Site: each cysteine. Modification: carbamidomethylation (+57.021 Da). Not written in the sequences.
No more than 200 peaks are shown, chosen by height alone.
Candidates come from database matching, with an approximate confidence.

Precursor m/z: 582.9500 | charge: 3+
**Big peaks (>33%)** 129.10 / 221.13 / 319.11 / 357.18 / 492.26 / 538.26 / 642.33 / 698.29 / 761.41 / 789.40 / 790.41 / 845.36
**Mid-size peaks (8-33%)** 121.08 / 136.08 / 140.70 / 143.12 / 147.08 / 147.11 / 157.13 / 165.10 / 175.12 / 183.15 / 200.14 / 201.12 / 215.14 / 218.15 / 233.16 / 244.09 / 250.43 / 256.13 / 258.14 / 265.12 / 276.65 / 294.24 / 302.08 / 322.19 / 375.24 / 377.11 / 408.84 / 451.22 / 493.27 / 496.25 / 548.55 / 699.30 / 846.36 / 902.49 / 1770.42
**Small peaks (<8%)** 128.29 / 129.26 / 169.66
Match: RPPSGFFLFCSEFR
Match confidence: 99%
Elemental formula: C82H115N21O20S; Backbone bonds with an ion: 8 of 13; Organism: Homo sapiens
Identified fragments:
175.12	y(1)+
322.19	y(2)+
451.22	y(3)+
538.26	y(4)+
698.29	y(5)+
845.36	y(6)+
642.33	b(6)+
789.40	b(7)+
902.49	b(8)+
761.41	a(7)+
377.11	int CSE
699.30	y(5)+ 13C
790.41	b(7)+ 13C
846.36	y(6)+ 13C

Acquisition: Sample species: Homo sapiens. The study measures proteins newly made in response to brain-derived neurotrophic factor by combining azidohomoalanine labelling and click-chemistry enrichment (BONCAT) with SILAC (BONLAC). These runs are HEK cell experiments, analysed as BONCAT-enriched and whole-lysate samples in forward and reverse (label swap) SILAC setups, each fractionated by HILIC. The sample: material: cultured cells; fraction: HILIC fraction 9. Proteolysis: trypsin. Fragmentation was done with HCD.